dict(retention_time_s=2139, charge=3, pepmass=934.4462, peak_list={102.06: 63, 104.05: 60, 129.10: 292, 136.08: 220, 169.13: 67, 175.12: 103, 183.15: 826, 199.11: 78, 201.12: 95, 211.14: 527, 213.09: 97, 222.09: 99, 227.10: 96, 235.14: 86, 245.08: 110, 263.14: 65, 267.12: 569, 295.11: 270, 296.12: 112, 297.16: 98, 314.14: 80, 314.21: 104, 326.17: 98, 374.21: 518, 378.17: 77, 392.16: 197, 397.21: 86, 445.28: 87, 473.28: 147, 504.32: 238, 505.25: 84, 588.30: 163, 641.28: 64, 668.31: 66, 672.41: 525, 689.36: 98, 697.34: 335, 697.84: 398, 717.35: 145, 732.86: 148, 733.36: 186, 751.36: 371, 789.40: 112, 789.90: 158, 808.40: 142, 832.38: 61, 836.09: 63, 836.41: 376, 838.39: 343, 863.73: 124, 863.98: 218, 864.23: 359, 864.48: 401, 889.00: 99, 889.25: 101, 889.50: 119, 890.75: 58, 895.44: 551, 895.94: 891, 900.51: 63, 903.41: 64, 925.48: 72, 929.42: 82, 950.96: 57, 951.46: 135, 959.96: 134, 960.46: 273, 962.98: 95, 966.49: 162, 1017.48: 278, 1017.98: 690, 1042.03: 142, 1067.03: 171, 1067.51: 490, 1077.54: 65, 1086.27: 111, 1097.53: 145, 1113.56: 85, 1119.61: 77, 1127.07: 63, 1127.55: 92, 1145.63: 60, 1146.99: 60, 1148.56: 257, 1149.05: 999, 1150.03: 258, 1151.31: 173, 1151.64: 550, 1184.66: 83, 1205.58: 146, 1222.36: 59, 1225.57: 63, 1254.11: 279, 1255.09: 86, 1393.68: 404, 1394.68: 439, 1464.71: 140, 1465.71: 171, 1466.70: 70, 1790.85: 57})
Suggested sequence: MYPIYVDEPDIAPAQMKSPGFSGMR as its M+1 isotope
Conf.: 35%
Competing matches: MYPIYVDEPDIAPAQ(deam)MKSPGFSGMR (35%)
A deamidated peptide is hard to tell from a heavier isotope of the unmodified one.
Precursor neutral mass: 2800.317 Da (M+1 peak)
Interpreted peaks under the best match: 102.06: imm(E); 104.05: imm(M); 136.08: imm(Y); 175.12: y1; 267.12: a2; 295.11: b2; 297.16: PAQ internal; 326.17: PDI internal; 374.21: YPI internal; 378.17: YVD internal; 392.16: b3; 397.21: PDIA internal; 473.28: PIYV internal; 505.25: b4; 588.30: PIYVD internal; 668.31: b5; 697.34: y13++; 697.84: y13++ iso1; 717.35: PIYVDE internal; 732.86: y14++; 733.36: y14++ iso1; 751.36: y7; 789.40: y15++; 789.90: y15++ iso1; 838.39: y8; 895.44: y17++; 895.94: y17++ iso1; 950.96: y18-H2O++; 951.46: y18-H2O++ iso1; 959.96: y18++; 960.46: y18++ iso1; 966.49: y9; 1017.48: y19++; 1017.98: y19++ iso1; 1097.53: y10; 1225.57: y11; 1393.68: y13; 1394.68: y13 iso1; 1464.71: y14; 1465.71: y14 iso1

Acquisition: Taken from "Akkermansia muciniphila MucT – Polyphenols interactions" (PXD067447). The sample under study is from Akkermansia muciniphila ATCC BAA-835. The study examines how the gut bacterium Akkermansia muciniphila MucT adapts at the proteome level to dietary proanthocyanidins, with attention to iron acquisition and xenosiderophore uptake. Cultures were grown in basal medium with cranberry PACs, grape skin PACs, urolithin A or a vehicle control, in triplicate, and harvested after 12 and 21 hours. Sample details: strain: MucT (ATCC BAA-835); material: cells; medium: basal medium; treatment: vehicle control; time: 12 h. Cleaved with trypsin. Fragment spectra were generated by HCD and measured on Orbitrap Exploris 480.